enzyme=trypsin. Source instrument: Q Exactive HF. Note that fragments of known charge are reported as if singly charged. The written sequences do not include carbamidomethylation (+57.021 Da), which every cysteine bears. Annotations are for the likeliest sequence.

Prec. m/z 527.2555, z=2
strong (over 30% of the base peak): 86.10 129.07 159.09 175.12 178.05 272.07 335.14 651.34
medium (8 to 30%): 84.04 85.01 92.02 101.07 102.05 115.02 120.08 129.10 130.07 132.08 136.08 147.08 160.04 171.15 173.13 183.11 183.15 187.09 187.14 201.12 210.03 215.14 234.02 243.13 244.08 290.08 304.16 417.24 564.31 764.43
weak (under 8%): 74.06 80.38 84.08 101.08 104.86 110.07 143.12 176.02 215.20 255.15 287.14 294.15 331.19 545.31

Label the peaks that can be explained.
86.10: imm(L/I)
651.34: y5
272.07: b2-H2O
175.12: y1
764.43: y6
84.04: imm(E-H2O)
417.24: y3
564.31: y4
120.08: imm(F)
102.05: a1
304.16: y2
290.08: b2
287.14: y2-NH3

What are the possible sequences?
ECLSFLER
Assignment confidence: very high

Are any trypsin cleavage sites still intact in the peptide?
Zero missed sites.

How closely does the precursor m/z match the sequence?
Theoretical m/z = 527.2553, thus error = +0.3 ppm.

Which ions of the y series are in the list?
y1, y2, y3, y4, y5 and y6.